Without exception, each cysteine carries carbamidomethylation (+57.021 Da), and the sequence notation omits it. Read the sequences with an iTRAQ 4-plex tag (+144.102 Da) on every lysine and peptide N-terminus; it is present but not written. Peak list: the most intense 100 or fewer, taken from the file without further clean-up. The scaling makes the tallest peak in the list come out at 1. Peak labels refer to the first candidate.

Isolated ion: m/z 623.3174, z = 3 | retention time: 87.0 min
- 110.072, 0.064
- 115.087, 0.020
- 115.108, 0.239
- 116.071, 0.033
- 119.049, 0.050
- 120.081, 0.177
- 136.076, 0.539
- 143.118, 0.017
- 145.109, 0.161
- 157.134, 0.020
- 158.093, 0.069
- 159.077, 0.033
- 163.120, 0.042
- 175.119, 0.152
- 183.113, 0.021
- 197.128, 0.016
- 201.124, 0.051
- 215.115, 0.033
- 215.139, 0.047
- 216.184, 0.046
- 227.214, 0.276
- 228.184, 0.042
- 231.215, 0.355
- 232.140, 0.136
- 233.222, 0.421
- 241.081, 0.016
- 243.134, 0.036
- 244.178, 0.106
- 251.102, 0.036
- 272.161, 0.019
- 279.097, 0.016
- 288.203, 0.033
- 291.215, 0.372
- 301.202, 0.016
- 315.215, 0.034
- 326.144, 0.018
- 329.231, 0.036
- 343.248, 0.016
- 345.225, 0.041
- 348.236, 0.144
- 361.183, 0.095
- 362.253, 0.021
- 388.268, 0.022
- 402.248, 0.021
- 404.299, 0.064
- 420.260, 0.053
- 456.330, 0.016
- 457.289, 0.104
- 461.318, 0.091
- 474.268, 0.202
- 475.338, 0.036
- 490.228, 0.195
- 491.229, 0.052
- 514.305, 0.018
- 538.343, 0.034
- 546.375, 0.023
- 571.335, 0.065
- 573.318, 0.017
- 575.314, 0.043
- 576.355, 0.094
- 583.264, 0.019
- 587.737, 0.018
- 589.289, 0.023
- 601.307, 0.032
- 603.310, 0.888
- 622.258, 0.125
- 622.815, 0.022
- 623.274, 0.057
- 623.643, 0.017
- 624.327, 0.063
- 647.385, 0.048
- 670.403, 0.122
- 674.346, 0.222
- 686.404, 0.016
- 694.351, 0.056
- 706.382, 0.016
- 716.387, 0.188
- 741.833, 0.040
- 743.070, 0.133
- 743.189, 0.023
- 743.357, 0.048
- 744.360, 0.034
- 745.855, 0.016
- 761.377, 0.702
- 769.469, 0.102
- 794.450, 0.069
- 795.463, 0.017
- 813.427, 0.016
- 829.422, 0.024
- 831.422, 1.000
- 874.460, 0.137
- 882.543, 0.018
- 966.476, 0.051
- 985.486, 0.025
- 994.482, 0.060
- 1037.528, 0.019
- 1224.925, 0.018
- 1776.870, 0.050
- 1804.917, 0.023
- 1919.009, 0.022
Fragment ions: reporter at 115.11 | imm. Y at 136.08 | whole tag at 145.11 | y1-NH3 at 158.09 | int. SA at 159.08 | y1 at 175.12 | int. LS-H2O at 183.11 | int. LS at 201.12 | y2-NH3 at 215.12 | int. EI-CO at 215.14 | a1 at 216.18 | y2 at 232.14 | int. EI at 243.13 | b1 at 244.18 | int. DY-CO at 251.10 | int. LSA at 272.16 | int. DY at 279.10 | b2 at 345.23 | y3 at 361.18 | b3 at 474.27 | y4 at 490.23 | y4 13C at 491.23 | a4 at 575.31 | b4 at 603.31 | y6 at 674.35 | b5 at 716.39 | y7 at 761.38 | b6 at 831.42 | y8 at 874.46 | b7 at 994.48 | y9 at 1037.53
Best candidate: VTEEIDYLSAIEEGR (prob. 0.99)
Modifications: only the fixed ones
Elemental formula: C78[13C]3H130N19[15N]O30
Precursor mass error: -1.6 ppm
Explained intensity: 57%
Organism: Neisseria gonorrhoeae
Measured neutral mass: 1866.930 Da
Residues the ladder does not order: A10-I11

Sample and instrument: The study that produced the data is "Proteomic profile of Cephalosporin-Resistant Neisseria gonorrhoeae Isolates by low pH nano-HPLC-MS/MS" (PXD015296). The sample originates from Neisseria gonorrhoeae. Experimental condition: material: cells; medium: GC agar; time: 20 h growth; extract: whole-cell lysate, tryptic peptides; itraq channels: reference strain ATCC 49226 (114) and three cephalosporin-resistant clinical isolates (115, 116, 117). Peptides were generated by digestion with trypsin. The spectra were recorded on Q Exactive.